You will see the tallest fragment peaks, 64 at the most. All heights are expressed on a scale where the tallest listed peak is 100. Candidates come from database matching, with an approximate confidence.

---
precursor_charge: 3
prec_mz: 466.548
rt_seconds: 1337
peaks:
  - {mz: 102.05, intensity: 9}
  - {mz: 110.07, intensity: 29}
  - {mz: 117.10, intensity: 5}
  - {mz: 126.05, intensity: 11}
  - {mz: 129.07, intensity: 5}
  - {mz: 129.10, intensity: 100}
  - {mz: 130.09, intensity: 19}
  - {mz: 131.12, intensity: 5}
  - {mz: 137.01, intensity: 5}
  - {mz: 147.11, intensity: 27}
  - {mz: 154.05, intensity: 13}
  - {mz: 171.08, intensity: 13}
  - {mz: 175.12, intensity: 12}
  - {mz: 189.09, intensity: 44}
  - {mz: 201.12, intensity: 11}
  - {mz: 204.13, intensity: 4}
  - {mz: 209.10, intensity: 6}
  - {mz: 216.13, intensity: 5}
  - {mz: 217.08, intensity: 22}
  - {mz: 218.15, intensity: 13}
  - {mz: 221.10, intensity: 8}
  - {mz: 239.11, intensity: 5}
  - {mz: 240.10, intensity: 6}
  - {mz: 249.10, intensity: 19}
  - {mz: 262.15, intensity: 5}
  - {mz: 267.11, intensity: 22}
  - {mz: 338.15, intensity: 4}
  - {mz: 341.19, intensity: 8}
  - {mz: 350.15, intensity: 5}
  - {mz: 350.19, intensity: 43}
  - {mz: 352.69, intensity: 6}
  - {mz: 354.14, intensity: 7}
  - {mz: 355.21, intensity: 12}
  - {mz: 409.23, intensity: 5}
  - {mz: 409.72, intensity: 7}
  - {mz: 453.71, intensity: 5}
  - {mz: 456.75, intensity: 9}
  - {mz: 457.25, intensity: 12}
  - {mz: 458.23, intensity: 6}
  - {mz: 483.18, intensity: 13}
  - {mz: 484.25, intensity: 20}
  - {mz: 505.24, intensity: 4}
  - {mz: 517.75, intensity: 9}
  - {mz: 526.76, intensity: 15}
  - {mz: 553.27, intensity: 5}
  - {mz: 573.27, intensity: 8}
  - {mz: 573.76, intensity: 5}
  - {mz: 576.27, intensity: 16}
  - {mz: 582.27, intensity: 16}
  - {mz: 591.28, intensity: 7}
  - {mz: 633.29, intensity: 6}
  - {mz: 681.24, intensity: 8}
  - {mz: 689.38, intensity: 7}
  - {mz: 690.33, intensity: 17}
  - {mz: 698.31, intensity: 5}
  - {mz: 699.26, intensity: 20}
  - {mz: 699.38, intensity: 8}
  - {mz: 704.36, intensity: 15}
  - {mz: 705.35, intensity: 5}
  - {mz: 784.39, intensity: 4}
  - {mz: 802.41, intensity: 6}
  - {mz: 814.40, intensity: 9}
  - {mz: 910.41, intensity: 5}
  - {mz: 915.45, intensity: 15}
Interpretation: SEEHTDSKEHAK, 99%
Mods: none; Molecular formula: C56H88N18O24; Calculated mass: 1396.6219 Da; Intensity explained: 70%; Observed mass: 1396.622 Da
Ion assignments:
  129.10 y1-18
  189.09 a2
  350.19 y6(2+)
  110.07 immonium H
  147.11 y1
  267.11 int EH
  217.08 b2
  699.26 b6
  484.25 y4
  249.10 int EH-18
  130.09 y1-17
  582.27 y10-18(2+)
  915.45 y8
  526.76 y9(2+)
  218.15 y2
  483.18 b4
  355.21 y3
  201.12 y2-17
  517.75 y9-18(2+)
  102.05 immonium E
  814.40 y7
  681.24 b6-18
  221.10 int HT-18
  341.19 y6-18(2+)
  699.38 y6
  591.28 y10(2+)
  354.14 int HTD
  209.10 int HA
  458.23 y8(2+)
  239.11 int HT
  216.13 int SK
  338.15 int EHA

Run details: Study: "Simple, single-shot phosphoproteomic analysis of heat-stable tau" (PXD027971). Species listed for the study: Macaca mulatta and Rattus norvegicus. Experimental condition: material: dorsolateral prefrontal cortex; time: 25.3 years of age; age group: aged; extract: heat-stable fraction, total lysate (unenriched). The digest was prepared with trypsin. Run on Q Exactive.